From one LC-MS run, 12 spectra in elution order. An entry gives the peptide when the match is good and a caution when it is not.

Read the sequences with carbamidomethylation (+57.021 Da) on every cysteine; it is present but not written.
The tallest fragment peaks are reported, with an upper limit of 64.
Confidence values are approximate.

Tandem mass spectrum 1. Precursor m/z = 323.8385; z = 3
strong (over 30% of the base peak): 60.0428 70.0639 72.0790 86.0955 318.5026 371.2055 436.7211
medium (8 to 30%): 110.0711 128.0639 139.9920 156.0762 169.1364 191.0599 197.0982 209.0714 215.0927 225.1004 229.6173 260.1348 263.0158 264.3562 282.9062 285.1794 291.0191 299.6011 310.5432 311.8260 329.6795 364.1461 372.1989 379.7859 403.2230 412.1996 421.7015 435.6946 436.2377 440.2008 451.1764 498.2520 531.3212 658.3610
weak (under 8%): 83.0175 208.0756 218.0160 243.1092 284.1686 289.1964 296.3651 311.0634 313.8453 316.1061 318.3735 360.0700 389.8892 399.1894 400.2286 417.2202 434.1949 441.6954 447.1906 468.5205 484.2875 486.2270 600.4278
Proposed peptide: none found

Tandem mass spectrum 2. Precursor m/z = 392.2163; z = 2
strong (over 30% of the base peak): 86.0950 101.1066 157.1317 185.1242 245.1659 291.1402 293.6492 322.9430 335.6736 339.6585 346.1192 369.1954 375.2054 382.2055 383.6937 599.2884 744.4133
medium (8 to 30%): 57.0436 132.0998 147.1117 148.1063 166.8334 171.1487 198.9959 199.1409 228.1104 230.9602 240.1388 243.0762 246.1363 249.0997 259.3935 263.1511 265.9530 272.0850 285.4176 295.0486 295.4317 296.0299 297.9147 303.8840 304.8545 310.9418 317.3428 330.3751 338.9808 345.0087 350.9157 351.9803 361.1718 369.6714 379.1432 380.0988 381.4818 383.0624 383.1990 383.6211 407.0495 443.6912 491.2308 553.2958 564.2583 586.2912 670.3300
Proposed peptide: no reliable match

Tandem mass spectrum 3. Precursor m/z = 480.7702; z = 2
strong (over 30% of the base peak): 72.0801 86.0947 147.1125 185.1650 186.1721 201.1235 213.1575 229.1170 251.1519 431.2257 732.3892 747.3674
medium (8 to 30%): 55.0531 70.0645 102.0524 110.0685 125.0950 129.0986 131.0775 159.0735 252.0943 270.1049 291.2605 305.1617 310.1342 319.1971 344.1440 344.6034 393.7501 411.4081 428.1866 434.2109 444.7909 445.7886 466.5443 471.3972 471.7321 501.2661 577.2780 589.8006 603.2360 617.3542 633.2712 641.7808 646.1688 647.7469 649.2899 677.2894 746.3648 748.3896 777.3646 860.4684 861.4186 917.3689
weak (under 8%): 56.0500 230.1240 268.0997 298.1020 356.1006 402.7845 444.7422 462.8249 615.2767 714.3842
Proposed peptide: no reliable match

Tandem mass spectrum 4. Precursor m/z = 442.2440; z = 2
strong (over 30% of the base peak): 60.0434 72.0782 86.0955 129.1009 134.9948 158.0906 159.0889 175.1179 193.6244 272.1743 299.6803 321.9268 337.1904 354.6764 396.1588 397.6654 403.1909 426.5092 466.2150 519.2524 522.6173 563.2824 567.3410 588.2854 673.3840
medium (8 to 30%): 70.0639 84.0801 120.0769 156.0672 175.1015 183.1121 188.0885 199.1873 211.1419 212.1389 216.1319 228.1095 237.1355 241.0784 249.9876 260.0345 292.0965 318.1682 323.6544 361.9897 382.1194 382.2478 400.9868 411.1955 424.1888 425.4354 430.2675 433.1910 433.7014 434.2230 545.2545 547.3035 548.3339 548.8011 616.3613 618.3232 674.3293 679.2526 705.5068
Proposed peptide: unassigned

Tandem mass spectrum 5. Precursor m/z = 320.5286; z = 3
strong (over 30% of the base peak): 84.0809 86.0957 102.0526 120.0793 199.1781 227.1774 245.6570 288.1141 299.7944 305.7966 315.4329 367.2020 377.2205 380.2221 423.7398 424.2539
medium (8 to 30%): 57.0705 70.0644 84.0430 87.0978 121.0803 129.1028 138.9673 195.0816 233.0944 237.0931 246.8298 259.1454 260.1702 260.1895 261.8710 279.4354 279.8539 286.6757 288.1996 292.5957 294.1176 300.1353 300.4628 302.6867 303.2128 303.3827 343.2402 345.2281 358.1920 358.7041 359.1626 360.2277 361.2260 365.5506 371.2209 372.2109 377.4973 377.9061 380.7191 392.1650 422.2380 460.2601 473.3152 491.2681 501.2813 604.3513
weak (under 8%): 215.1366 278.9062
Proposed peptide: LLEMIGRK
ID confidence: 0.65
Other candidates: none found
Explained peaks:
303.21 → y2
360.23 → y3
473.32 → y4
604.35 → y5
302.69 → y5^2
367.20 → y6^2
423.74 → y7^2
227.18 → b2
129.10 → y1-H2O
358.19 → y6-H2O^2
199.18 → a2
84.04 → immonium E-H2O
84.08 → immonium K-NH3
86.10 → immonium L/I
102.05 → immonium E
87.10 → immonium L/I M+1

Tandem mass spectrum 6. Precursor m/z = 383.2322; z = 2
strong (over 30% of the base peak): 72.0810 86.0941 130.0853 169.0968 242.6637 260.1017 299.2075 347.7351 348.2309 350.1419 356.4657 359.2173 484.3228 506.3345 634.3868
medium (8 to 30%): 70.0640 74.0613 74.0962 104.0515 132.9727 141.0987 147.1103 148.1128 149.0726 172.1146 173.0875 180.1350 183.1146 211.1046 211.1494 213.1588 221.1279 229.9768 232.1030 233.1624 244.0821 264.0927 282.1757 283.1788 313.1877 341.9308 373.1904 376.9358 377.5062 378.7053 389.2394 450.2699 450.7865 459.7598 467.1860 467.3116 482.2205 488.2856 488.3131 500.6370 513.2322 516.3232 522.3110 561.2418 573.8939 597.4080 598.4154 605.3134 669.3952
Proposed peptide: unassigned

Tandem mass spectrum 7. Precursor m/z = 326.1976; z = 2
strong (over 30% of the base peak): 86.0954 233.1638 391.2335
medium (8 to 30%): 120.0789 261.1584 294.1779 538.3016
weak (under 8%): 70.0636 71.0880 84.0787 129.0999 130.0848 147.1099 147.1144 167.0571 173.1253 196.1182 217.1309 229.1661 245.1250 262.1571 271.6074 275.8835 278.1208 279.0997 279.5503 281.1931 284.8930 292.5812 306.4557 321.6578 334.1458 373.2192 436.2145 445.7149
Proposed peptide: no reliable match

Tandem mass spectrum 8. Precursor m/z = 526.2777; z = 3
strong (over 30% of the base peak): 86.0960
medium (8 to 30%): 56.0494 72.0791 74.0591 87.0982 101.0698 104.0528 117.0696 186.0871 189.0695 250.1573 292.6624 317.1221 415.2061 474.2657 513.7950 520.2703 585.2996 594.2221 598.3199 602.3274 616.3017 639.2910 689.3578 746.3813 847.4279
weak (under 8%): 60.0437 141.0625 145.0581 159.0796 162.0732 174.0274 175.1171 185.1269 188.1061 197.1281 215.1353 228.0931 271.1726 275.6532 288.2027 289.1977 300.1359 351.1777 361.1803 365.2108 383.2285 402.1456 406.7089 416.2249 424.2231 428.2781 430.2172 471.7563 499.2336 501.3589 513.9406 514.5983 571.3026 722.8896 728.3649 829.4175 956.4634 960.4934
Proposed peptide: MGQLSVLTGSQGEIR with an M+1 precursor
ID confidence: 0.90
Other candidates: none found
Explained peaks:
175.12 → y1
288.20 → y2
474.27 → y4
602.33 → y5
689.36 → y6
746.38 → y7
847.43 → y8
424.22 → y8^2
960.49 → y9
722.89 → y14^2
189.07 → b2
317.12 → b3
430.22 → b4
616.30 → b6
271.17 → y2-NH3
585.30 → y5-NH3
292.66 → y5-H2O^2
728.36 → y7-H2O
829.42 → y8-H2O
415.21 → y8-H2O^2
471.76 → y9-H2O^2
499.23 → b5-H2O
520.27 → prec-NH3^3
186.09 → internal GQ
60.04 → immonium S
72.08 → immonium V
74.06 → immonium T
86.10 → immonium L/I
101.07 → immonium Q
104.05 → immonium M
87.10 → immonium L/I M+1

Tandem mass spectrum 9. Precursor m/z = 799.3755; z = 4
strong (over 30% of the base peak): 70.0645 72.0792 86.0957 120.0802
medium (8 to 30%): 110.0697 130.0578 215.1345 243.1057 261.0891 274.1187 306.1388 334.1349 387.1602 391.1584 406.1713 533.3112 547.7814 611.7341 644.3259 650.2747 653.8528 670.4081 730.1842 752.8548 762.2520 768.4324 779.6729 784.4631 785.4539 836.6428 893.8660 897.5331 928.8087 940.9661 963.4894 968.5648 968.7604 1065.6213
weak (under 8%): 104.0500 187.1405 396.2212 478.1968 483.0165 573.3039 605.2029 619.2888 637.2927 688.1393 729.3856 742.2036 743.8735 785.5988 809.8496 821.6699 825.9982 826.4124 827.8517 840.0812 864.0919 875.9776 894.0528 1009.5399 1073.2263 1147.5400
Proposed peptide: none found

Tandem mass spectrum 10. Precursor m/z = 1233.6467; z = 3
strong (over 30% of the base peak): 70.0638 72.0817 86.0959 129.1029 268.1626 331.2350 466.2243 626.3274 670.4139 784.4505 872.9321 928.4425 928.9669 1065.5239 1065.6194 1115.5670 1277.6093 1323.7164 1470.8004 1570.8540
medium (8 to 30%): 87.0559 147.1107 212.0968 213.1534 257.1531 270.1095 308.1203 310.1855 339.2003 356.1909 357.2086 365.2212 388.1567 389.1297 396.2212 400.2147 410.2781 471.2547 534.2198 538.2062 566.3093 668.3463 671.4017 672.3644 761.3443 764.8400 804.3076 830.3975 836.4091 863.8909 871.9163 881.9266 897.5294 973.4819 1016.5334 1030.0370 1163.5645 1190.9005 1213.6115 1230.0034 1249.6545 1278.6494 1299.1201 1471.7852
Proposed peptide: unknown

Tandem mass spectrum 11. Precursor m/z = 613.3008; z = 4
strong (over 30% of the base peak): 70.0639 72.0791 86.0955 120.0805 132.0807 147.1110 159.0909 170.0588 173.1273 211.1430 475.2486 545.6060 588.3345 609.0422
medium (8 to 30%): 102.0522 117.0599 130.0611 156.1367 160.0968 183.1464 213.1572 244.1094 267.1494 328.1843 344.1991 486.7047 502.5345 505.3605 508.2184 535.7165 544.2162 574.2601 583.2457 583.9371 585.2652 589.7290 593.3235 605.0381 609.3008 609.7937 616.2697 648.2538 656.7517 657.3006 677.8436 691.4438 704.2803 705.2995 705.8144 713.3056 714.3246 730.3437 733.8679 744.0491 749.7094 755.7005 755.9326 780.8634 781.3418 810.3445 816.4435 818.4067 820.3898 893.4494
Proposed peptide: unidentified

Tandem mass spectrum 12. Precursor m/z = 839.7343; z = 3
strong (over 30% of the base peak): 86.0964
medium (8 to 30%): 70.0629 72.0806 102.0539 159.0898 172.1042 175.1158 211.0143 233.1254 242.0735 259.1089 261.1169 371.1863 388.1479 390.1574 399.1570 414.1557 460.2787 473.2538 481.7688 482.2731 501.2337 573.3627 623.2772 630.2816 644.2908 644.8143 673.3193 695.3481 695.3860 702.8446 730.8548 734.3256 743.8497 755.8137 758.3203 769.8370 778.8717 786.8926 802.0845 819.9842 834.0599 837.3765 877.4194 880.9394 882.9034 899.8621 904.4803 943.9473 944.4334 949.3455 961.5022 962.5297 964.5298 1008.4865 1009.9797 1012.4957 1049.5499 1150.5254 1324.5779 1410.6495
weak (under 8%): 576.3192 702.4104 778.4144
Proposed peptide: no peptide assigned

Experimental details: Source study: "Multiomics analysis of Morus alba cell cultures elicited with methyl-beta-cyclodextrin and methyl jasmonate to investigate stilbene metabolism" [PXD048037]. The sample was taken from Morus alba. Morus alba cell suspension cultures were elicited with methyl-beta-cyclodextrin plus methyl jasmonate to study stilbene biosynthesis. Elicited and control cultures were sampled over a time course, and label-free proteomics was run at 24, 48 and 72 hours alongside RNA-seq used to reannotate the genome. Sample conditions: material: suspension culture cells; extract: total protein, phenol extraction, tryptic digest; time: 24 h. The protease used was trypsin. MS/MS on 6550 iFunnel Q-TOF LC/MS, fragmentation by CID.